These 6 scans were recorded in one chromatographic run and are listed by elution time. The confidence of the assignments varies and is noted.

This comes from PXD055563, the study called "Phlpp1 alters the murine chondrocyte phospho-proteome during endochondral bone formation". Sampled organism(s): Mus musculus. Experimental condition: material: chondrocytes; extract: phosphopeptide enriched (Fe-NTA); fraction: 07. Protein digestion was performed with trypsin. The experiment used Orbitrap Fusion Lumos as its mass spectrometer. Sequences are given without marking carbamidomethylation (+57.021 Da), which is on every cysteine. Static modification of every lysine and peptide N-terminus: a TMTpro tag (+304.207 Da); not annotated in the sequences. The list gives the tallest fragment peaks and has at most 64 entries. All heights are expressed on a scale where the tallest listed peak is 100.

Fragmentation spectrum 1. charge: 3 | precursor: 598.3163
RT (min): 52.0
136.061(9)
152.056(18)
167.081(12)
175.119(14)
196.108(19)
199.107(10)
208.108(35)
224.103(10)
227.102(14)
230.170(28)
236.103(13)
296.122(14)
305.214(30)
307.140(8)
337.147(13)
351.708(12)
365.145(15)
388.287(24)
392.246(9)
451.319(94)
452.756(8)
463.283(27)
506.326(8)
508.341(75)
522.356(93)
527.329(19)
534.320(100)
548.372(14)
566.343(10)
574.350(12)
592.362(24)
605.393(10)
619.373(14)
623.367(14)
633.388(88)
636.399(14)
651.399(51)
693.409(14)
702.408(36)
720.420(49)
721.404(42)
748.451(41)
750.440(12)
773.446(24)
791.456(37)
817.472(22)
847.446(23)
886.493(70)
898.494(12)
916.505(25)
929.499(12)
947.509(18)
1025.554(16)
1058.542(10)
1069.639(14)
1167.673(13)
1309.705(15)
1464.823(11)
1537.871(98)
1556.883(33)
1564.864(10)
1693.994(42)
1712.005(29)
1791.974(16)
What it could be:
* SAAVSASS(ph)PEAK	probable
Formula: C61[13C]14H128N15[15N]4O28P
Monoisotopic mass: 1791.9265 Da
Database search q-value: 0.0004
Peak identities:
136.061(9) (none)
152.056(18) (none)
167.081(12) (none)
175.119(14) (none)
196.108(19) (none)
199.107(10) (int PE-CO)
208.108(35) (none)
224.103(10) (none)
227.102(14) (int PE)
230.170(28) (none)
236.103(13) (none)
296.122(14) (none)
305.214(30) (cleaved tag)
307.140(8) (none)
337.147(13) (none)
351.708(12) (none)
365.145(15) (none)
388.287(24) (none)
392.246(9) (b1)
451.319(94) (y1)
452.756(8) (y6-H3PO4++)
463.283(27) (b2)
506.326(8) (a3)
508.341(75) (none)
522.356(93) (y2)
527.329(19) (none)
534.320(100) (b3)
548.372(14) (none)
566.343(10) (none)
574.350(12) (none)
592.362(24) (none)
605.393(10) (a4)
619.373(14) (none)
623.367(14) (none)
633.388(88) (b4)
636.399(14) (none)
651.399(51) (y3)
693.409(14) (none)
702.408(36) (b5-H2O)
720.420(49) (b5)
721.404(42) (none)
748.451(41) (y4)
750.440(12) (none)
773.446(24) (b6-H2O)
791.456(37) (b6)
817.472(22) (y5-H3PO4)
847.446(23) (none)
886.493(70) (none)
898.494(12) (none)
916.505(25) (none)
929.499(12) (none)
947.509(18) (b8-H3PO4)
1025.554(16) (none)
1058.542(10) (none)
1069.639(14) (none)
1167.673(13) (none)
1309.705(15) (none)
1464.823(11) (none)
1537.871(98) (none)
1556.883(33) (none)
1564.864(10) (none)
1693.994(42) (none)
1712.005(29) (none)
1791.974(16) (none)

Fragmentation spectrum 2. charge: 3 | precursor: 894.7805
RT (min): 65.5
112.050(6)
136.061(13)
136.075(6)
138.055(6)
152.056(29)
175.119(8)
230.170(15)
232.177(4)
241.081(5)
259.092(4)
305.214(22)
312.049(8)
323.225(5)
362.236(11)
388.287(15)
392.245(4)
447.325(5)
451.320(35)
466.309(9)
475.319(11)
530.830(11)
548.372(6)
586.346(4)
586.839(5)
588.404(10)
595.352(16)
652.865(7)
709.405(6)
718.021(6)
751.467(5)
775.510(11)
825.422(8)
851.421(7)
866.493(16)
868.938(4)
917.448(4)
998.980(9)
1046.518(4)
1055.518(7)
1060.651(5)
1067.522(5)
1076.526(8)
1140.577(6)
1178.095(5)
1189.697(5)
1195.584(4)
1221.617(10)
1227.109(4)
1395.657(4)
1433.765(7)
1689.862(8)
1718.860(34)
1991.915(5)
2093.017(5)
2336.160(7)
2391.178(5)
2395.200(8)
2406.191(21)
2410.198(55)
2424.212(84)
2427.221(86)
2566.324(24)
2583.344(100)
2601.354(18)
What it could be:
* GLLYDS(ph)SEEDEERPARK	probable
Formula: C99[13C]14H183N26[15N]4O42P
Monoisotopic mass: 2681.3195 Da
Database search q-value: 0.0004
Peak identities:
112.050(6) (none)
136.061(13) (none)
136.075(6) (immonium Y)
138.055(6) (none)
152.056(29) (none)
175.119(8) (none)
230.170(15) (none)
232.177(4) (none)
241.081(5) (none)
259.092(4) (none)
305.214(22) (cleaved tag)
312.049(8) (none)
323.225(5) (none)
362.236(11) (b1)
388.287(15) (none)
392.245(4) (none)
447.325(5) (a2)
451.320(35) (y1)
466.309(9) (y5++)
475.319(11) (b2)
530.830(11) (y6++)
548.372(6) (none)
586.346(4) (y7-H2O++)
586.839(5) (y7-NH3++)
588.404(10) (b3)
595.352(16) (y7++)
652.865(7) (y8++)
709.405(6) (none)
718.021(6) (none)
751.467(5) (b4)
775.510(11) (y4)
825.422(8) (y11++)
851.421(7) (none)
866.493(16) (b5)
868.938(4) (none)
917.448(4) (y13-H3PO4++)
998.980(9) (y14-H3PO4++)
1046.518(4) (none)
1055.518(7) (y15-H3PO4++)
1060.651(5) (y6)
1067.522(5) (b16-H3PO4++)
1076.526(8) (none)
1140.577(6) (none)
1178.095(5) (none)
1189.697(5) (y7)
1195.584(4) (none)
1221.617(10) (none)
1227.109(4) (none)
1395.657(4) (b10-H3PO4)
1433.765(7) (y9)
1689.862(8) (none)
1718.860(34) (y12-H3PO4)
1991.915(5) (none)
2093.017(5) (none)
2336.160(7) (none)
2391.178(5) (none)
2395.200(8) (none)
2406.191(21) (none)
2410.198(55) (none)
2424.212(84) (none)
2427.221(86) (none)
2566.324(24) (none)
2583.344(100) (none)
2601.354(18) (none)

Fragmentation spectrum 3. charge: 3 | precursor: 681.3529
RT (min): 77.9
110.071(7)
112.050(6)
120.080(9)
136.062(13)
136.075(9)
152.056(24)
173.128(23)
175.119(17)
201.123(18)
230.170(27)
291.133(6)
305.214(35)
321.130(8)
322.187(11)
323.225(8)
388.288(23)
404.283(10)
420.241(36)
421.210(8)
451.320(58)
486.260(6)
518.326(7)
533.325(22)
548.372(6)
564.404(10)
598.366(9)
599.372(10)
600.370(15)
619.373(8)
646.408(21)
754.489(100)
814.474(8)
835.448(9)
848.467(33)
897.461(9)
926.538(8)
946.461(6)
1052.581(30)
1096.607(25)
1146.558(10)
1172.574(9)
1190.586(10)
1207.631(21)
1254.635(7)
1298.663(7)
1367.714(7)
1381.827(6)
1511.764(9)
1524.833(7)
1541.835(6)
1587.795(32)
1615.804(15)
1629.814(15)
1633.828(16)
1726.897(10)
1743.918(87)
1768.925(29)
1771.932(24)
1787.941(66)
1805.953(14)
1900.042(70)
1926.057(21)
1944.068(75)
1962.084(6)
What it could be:
* DIISDTS(ph)GDFRK	favoured
* DIISDT(ph)SGDFRK	outside chance
These differ only in where the modification sits.
Peak identities, taking the likeliest candidate:
110.071(7) (none)
112.050(6) (none)
120.080(9) (immonium F)
136.062(13) (none)
136.075(9) (none)
152.056(24) (none)
173.128(23) (none)
175.119(17) (none)
201.123(18) (none)
230.170(27) (none)
291.133(6) (none)
305.214(35) (cleaved tag)
321.130(8) (none)
322.187(11) (none)
323.225(8) (none)
388.288(23) (none)
404.283(10) (none)
420.241(36) (b1)
421.210(8) (none)
451.320(58) (y1)
486.260(6) (none)
518.326(7) (none)
533.325(22) (b2)
548.372(6) (none)
564.404(10) (none)
598.366(9) (none)
599.372(10) (none)
600.370(15) (none)
619.373(8) (none)
646.408(21) (b3)
754.489(100) (y3)
814.474(8) (none)
835.448(9) (none)
848.467(33) (b5)
897.461(9) (none)
926.538(8) (y5)
946.461(6) (none)
1052.581(30) (none)
1096.607(25) (y7-H3PO4)
1146.558(10) (none)
1172.574(9) (none)
1190.586(10) (b9-H3PO4)
1207.631(21) (none)
1254.635(7) (none)
1298.663(7) (y9-H3PO4)
1367.714(7) (none)
1381.827(6) (none)
1511.764(9) (none)
1524.833(7) (y11-H3PO4)
1541.835(6) (none)
1587.795(32) (none)
1615.804(15) (none)
1629.814(15) (none)
1633.828(16) (none)
1726.897(10) (none)
1743.918(87) (none)
1768.925(29) (none)
1771.932(24) (none)
1787.941(66) (none)
1805.953(14) (none)
1900.042(70) (none)
1926.057(21) (none)
1944.068(75) (none)
1962.084(6) (none)

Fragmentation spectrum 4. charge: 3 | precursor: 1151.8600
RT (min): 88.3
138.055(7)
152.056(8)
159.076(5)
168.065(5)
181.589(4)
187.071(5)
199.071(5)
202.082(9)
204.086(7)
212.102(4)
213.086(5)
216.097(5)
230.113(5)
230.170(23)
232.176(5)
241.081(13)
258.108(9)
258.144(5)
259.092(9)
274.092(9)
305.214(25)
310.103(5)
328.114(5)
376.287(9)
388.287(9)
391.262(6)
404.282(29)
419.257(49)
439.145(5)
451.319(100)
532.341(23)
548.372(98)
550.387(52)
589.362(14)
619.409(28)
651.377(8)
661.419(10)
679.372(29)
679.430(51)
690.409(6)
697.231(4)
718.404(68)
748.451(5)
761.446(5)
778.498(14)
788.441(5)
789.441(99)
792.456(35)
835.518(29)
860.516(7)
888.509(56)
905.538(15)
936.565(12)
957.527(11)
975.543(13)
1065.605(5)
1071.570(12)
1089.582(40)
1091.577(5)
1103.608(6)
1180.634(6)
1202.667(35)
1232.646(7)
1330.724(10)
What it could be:
* NPYLLS(ph)EEEDGDGDASIENSDAEAPK	favoured
* NPYLLSEEEDGDGDASIENS(ph)DAEAPK	outside chance
* NPYLLSEEEDGDGDAS(ph)IENSDAEAPK	outside chance
These differ only in where the modification sits.
Peak identities, taking the likeliest candidate:
138.055(7) (none)
152.056(8) (none)
159.076(5) (none)
168.065(5) (none)
181.589(4) (none)
187.071(5) (none)
199.071(5) (none)
202.082(9) (none)
204.086(7) (none)
212.102(4) (none)
213.086(5) (none)
216.097(5) (none)
230.113(5) (none)
230.170(23) (none)
232.176(5) (none)
241.081(13) (none)
258.108(9) (none)
258.144(5) (none)
259.092(9) (none)
274.092(9) (none)
305.214(25) (cleaved tag)
310.103(5) (none)
328.114(5) (none)
376.287(9) (none)
388.287(9) (none)
391.262(6) (a1)
404.282(29) (none)
419.257(49) (b1)
439.145(5) (none)
451.319(100) (y1)
532.341(23) (none)
548.372(98) (y2)
550.387(52) (none)
589.362(14) (none)
619.409(28) (y3)
651.377(8) (a3)
661.419(10) (none)
679.372(29) (b3)
679.430(51) (none)
690.409(6) (none)
697.231(4) (none)
718.404(68) (none)
748.451(5) (y4)
761.446(5) (none)
778.498(14) (none)
788.441(5) (none)
789.441(99) (none)
792.456(35) (b4)
835.518(29) (none)
860.516(7) (none)
888.509(56) (b5-NH3)
905.538(15) (b5)
936.565(12) (none)
957.527(11) (none)
975.543(13) (none)
1065.605(5) (none)
1071.570(12) (none)
1089.582(40) (none)
1091.577(5) (none)
1103.608(6) (b7-H3PO4)
1180.634(6) (none)
1202.667(35) (none)
1232.646(7) (b8-H3PO4)
1330.724(10) (none)

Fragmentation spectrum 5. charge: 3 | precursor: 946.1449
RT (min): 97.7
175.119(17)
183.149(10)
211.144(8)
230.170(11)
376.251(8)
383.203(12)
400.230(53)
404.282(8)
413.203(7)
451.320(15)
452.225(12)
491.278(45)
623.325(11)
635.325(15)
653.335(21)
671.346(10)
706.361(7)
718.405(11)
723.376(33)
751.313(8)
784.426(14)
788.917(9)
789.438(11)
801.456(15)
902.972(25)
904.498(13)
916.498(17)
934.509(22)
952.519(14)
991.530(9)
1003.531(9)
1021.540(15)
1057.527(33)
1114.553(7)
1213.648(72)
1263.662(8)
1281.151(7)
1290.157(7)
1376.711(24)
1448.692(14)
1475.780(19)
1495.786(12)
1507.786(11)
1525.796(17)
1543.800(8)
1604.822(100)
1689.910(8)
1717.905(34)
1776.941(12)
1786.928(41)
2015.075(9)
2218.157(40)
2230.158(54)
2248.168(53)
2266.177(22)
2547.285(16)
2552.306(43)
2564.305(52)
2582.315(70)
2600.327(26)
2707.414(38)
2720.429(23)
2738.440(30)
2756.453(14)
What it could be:
* ADGPRPSLDYVELSPLAPSS(ph)PQR	probable
* ADGPRPSLDYVELSPLAPS(ph)SPQR	outside chance
These differ only in where the modification sits.
Formula: C115[13C]7H196N31[15N]2O42P
Monoisotopic mass: 2835.4129 Da
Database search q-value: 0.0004
Peak identities, taking the likeliest candidate:
175.119(17) (y1)
183.149(10) (int PL-CO)
211.144(8) (int PL)
230.170(11) (none)
376.251(8) (b1)
383.203(12) (y3-NH3)
400.230(53) (y3)
404.282(8) (none)
413.203(7) (int PSLD)
451.320(15) (none)
452.225(12) (none)
491.278(45) (b2)
623.325(11) (none)
635.325(15) (none)
653.335(21) (y6-H3PO4)
671.346(10) (none)
706.361(7) (none)
718.405(11) (none)
723.376(33) (none)
751.313(8) (y6)
784.426(14) (b5-NH3)
788.917(9) (none)
789.438(11) (none)
801.456(15) (b5)
902.972(25) (b14++)
904.498(13) (none)
916.498(17) (none)
934.509(22) (y9-H3PO4)
952.519(14) (none)
991.530(9) (none)
1003.531(9) (none)
1021.540(15) (y10-H3PO4)
1057.527(33) (none)
1114.553(7) (none)
1213.648(72) (b9)
1263.662(8) (y12-H3PO4)
1281.151(7) (none)
1290.157(7) (none)
1376.711(24) (b10)
1448.692(14) (none)
1475.780(19) (b11)
1495.786(12) (none)
1507.786(11) (none)
1525.796(17) (y14-H3PO4)
1543.800(8) (none)
1604.822(100) (b12)
1689.910(8) (a13)
1717.905(34) (b13)
1776.941(12) (none)
1786.928(41) (b14-H2O)
2015.075(9) (b16)
2218.157(40) (none)
2230.158(54) (none)
2248.168(53) (y21-H3PO4)
2266.177(22) (none)
2547.285(16) (none)
2552.306(43) (none)
2564.305(52) (none)
2582.315(70) (none)
2600.327(26) (none)
2707.414(38) (none)
2720.429(23) (none)
2738.440(30) (none)
2756.453(14) (none)

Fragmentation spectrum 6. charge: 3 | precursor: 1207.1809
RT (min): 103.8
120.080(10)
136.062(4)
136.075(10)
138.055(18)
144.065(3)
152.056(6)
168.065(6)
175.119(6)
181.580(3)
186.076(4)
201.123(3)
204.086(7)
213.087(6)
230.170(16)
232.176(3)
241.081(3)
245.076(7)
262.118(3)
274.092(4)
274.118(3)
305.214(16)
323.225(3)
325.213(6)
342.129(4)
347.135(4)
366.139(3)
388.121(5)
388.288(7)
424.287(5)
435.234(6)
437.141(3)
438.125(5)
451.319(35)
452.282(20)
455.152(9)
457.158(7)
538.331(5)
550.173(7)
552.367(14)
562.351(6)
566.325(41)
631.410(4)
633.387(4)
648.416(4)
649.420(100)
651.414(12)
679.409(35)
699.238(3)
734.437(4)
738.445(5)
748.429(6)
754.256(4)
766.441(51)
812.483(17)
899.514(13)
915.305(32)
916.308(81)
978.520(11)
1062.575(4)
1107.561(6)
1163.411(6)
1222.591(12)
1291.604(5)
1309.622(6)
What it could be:
* FNISPDEDSSS(ph)YSSNS(ph)DFNYSYPTK	outside chance
* FNISPDEDSSS(ph)YS(ph)SNSDFNYSYPTK	outside chance
* FNISPDEDSSS(ph)YSS(ph)NSDFNYSYPTK	outside chance
* FNISPDEDSSSYSS(ph)NS(ph)DFNYSYPTK	outside chance
These differ only in where the modification sits.
Peak identities, taking the likeliest candidate:
120.080(10) (immonium F)
136.062(4) (none)
136.075(10) (immonium Y)
138.055(18) (none)
144.065(3) (none)
152.056(6) (none)
168.065(6) (none)
175.119(6) (none)
181.580(3) (none)
186.076(4) (none)
201.123(3) (int IS)
204.086(7) (none)
213.087(6) (int PD)
230.170(16) (none)
232.176(3) (none)
241.081(3) (none)
245.076(7) (int DE)
262.118(3) (int FN)
274.092(4) (none)
274.118(3) (none)
305.214(16) (cleaved tag)
323.225(3) (none)
325.213(6) (y3++)
342.129(4) (int PDE)
347.135(4) (none)
366.139(3) (none)
388.121(5) (none)
388.288(7) (none)
424.287(5) (a1)
435.234(6) (none)
437.141(3) (none)
438.125(5) (none)
451.319(35) (y1)
452.282(20) (b1)
455.152(9) (none)
457.158(7) (int PDED)
538.331(5) (a2)
550.173(7) (none)
552.367(14) (y2)
562.351(6) (none)
566.325(41) (b2)
631.410(4) (y3-H2O)
633.387(4) (none)
648.416(4) (none)
649.420(100) (y3)
651.414(12) (a3)
679.409(35) (b3)
699.238(3) (none)
734.437(4) (none)
738.445(5) (a4)
748.429(6) (b4-H2O)
754.256(4) (none)
766.441(51) (b4)
812.483(17) (y4)
899.514(13) (y5)
915.305(32) (none)
916.308(81) (none)
978.520(11) (b6)
1062.575(4) (y6)
1107.561(6) (b7)
1163.411(6) (none)
1222.591(12) (b8)
1291.604(5) (b9-H2O)
1309.622(6) (b9)